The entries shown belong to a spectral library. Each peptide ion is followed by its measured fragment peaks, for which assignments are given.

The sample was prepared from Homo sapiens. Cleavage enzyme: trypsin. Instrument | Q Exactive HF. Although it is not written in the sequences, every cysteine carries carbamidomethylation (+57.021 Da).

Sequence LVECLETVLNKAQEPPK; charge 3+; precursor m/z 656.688
101.071:42[imm. Q] 102.054:40[imm. E] 102.261:38 103.084:54
104.053:46 110.072:41 120.081:198 129.066:35
129.102:244[y1-H2O] 130.318:36 136.076:84 154.464:38
169.133:196 175.119:214 183.148:38 185.165:1000[a2]
191.079:38 197.128:189 213.087:48 213.159:255[b2]
218.414:38 232.048:38 244.166:179[y2] 245.127:48
268.168:39 272.069:149[internal EC-H2O] 274.122:61[internal CL] 290.079:85[internal EC]
312.155:51 341.218:608[y3] 380.204:43 403.165:85[internal ECL]
414.274:41 423.219:38 458.735:48 459.233:50
500.172:39 508.263:73 551.255:41 556.793:617
606.325:72 612.849:67[y11++] 649.332:38 669.354:53[y6]
677.368:68[y12++] 684.362:45 733.920:60[y13++] 770.345:201
793.376:64 797.442:48[y7] 813.931:71[y14++] 878.446:206[y15++]
911.497:74[y8] 1024.569:192[y9] 1025.585:68 1123.645:80[y10]
1166.900:46 1224.699:62[y11] 1353.725:62[y12]
Probability correct: 99%

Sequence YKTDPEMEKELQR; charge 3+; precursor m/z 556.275
103.101:57 108.431:39 117.303:35 120.081:49
129.102:1000 130.086:36 136.076:398[imm. Y] 157.134:80
170.130:35 175.119:174[y1] 199.107:83[internal PE-CO] 208.970:67
214.477:41 227.102:146[internal PE] 275.137:65[b2-NH3] 292.167:56[b2]
416.264:90[y3] 467.243:55[y7++] 531.769:43[y8++] 545.306:85[y4]
571.287:45[y9-H2O++] 580.292:747[y9++] 673.401:76[y5] 688.325:184[y11++]
802.432:49[y6] 933.473:81[y7] 1062.512:47[y8] 1159.555:74[y9]
1490.406:43
Probability correct: 99%

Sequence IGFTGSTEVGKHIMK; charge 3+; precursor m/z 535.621
102.055:61[imm. E] 103.081:53 110.072:804[imm. H] 120.081:1000[imm. F]
129.066:74 129.102:596[y1-H2O] 130.086:109[y1-NH3] 136.076:473
138.066:54 143.118:73[a2] 147.113:387[y1] 159.077:57[internal TG]
159.092:87 171.113:233[b2] 175.119:74 177.103:214[internal GF-CO]
196.145:228 197.128:253 205.097:98[internal GF] 208.073:83
208.930:81 214.155:90 215.140:53 221.130:46
249.158:46 257.140:267 278.154:218[y2] 285.135:403
288.134:84[internal GFT-H2O] 306.017:96 306.147:52[internal GFT] 318.191:50
354.578:52 373.165:61 380.212:52 390.194:72
430.241:92 526.283:93 526.776:192 528.297:103[y4]
553.258:393 593.815:195[y11++] 644.343:326[y12++] 666.354:84
672.366:86 713.418:210[y6] 717.872:71[y13++] 746.385:105[y14++]
785.452:530 829.403:237 932.527:336 941.529:66[y8]
1042.555:75 1186.625:90[y11] 1187.646:51 1290.292:50
Probability correct: 99%

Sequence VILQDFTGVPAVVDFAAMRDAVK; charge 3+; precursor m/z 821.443
120.081:129[imm. F] 129.102:99[y1-H2O] 130.086:73[y1-NH3] 131.118:155
141.102:55[internal PA-CO] 147.113:128[y1] 169.097:211[internal PA] 185.165:880[a2]
199.180:49 213.160:757[b2] 225.123:74 227.066:44
235.107:50[internal DF-CO] 242.150:246[internal LQ] 244.092:167[internal QD] 246.180:50[y2]
249.123:63[internal FT] 263.103:81[internal DF] 268.165:198[internal VPA] 288.134:70[internal FTG-H2O]
306.144:59[internal FTG] 317.219:87[y3] 326.244:130[b3] 339.238:54
340.149:63 343.271:42 346.139:67 357.177:283[internal LQD]
367.233:67[internal VPAV] 377.218:87 391.160:59[internal QDF] 403.161:165
421.171:131[internal DFTG] 457.171:58 482.261:123[internal PAVVD] 492.241:53
514.193:108 520.241:74 532.206:58 603.282:48
622.806:69 630.285:51 661.345:63[y12++] 696.865:43[y13++]
719.382:49[y6] 745.395:1000[y14++] 790.424:93[y7] 794.928:51[y15++]
823.443:163[y16++] 861.466:104[y8] 873.958:111[y17++] 947.500:82[y18++]
1005.016:84[y19++] 1008.530:270[y9] 1060.541:75[y20-NH3++] 1061.027:45
1123.557:229[y10] 1173.560:46 1222.625:245[y11] 1321.697:76[y12]
1343.664:60 1361.675:60 1392.716:53[y13] 1489.783:864[y14]
Probability correct: 99%

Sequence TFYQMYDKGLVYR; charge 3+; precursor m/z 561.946
100.710:47 101.071:123[imm. Q] 102.055:57 110.071:324
120.081:969[imm. F] 129.102:900 130.086:126 136.076:815[imm. Y]
138.055:64 143.727:53 147.112:123 159.091:113
167.810:51 175.119:216[y1] 176.105:67 181.097:115
193.098:55 199.182:57 207.114:61 208.414:73
208.432:70 221.128:1000[a2] 232.110:49 240.135:57
249.122:97[b2] 260.195:84 263.904:63 264.102:51
292.128:277[internal YQ] 572.794:65[y9++] 607.354:238[y5] 621.310:59
627.816:71[y10-H2O++] 628.307:115[y10-NH3++] 718.352:119[y11++] 735.451:223[y6]
1013.531:113[y8] 1144.571:130[y9] 1311.867:67
Probability correct: 99%